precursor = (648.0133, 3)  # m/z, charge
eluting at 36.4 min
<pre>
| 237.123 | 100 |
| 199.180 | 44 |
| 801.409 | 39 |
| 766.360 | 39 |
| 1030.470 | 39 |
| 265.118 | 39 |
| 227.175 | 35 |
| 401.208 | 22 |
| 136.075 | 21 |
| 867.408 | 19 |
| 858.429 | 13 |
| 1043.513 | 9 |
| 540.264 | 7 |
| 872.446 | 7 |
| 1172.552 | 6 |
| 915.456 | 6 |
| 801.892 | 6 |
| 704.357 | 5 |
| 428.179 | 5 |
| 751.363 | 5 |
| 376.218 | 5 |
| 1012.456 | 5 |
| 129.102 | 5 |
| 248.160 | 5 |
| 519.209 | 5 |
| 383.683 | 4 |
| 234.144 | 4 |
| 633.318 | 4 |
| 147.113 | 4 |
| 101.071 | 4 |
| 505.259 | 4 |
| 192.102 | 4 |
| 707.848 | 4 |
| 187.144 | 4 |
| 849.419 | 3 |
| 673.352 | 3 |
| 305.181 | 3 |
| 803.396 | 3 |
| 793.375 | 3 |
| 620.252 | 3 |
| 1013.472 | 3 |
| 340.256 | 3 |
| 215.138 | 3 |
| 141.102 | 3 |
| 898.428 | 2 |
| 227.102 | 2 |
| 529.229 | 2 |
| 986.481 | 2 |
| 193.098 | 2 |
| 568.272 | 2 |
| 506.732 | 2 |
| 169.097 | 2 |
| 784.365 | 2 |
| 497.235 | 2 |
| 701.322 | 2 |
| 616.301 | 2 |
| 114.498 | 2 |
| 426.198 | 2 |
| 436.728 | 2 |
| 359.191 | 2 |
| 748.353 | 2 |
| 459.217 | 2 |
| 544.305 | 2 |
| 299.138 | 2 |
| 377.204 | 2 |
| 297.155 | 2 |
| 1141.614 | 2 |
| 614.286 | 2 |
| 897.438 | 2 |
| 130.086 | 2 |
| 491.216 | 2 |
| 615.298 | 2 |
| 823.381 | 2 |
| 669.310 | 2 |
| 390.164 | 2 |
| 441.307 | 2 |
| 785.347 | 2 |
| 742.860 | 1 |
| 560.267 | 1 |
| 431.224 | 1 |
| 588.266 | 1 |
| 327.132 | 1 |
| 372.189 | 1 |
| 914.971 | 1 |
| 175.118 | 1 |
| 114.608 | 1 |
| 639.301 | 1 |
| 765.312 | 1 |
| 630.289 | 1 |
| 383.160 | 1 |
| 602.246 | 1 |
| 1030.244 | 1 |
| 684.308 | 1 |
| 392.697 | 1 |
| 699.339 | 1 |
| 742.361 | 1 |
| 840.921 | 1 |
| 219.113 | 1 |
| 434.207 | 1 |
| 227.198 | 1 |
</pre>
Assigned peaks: imm. Q (101.071) | y1-H2O (129.102) | y1-NH3 (130.086) | y1 (147.113) | a2 (199.180) | b2 (227.175) | y2 (234.144) | int(PAQ) (297.155) | y3 (305.181) | b3 (340.256) | y4-NH3 (359.191) | y4 (376.218) | y8-NH3(2+) (392.697) | y8(2+) (401.208) | int(PAQE) (426.198) | int(TSK(+114.04)) (431.224) | y9(2+) (436.728) | b4 (441.307) | int(SK(+114.04)E) (459.217) | int(PAQEA) (497.235) | y5 (505.259) | int(LTSK(+114.04)) (544.305) | int(TSK(+114.04)E) (560.267) | int(PAQEAA) (568.272) | y6 (633.318) | y13-NH3(2+) (699.339) | y7 (704.357) | y13(2+) (707.848) | y14-H2O(2+) (742.361) | y14-H2O(2+)+i (742.860) | y14(2+) (751.363) | y15-NH3(2+) (793.375) | y8 (801.409) | y15(2+) (801.892) | y16-H2O(2+) (849.419) | y16(2+) (858.429) | y9 (872.446) | y17(2+) (914.971) | y10 (986.481) | y11 (1043.513) | b10 (1141.614) | y12 (1172.552)
Assignment: LLLTSK(+114.04)EGNAPAQEAASK (prob. 99%)
PTMs: a diglycine remnant of ubiquitin on K6 | Formula: C82H140N24O30 | Theoretical neutral mass: 1941.0167 Da | Precursor mass error: +0.7 ppm | Bond coverage: 17 of 17 | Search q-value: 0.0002

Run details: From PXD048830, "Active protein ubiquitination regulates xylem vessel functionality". Biological source: Arabidopsis thaliana. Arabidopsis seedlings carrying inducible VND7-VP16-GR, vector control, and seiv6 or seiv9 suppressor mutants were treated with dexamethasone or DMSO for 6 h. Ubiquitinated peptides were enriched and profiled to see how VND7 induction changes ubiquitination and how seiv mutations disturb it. Sample details: material: seedling; treatment: dexamethasone (DEX); dose: 10 uM; time: 6 h; medium: Murashige and Skoog medium; extract: ubiquitin remnant (K-ε-GG) peptide immunoprecipitation. Cleavage enzyme: trypsin. MS instrument: Q Exactive Plus | fragmentation: HCD.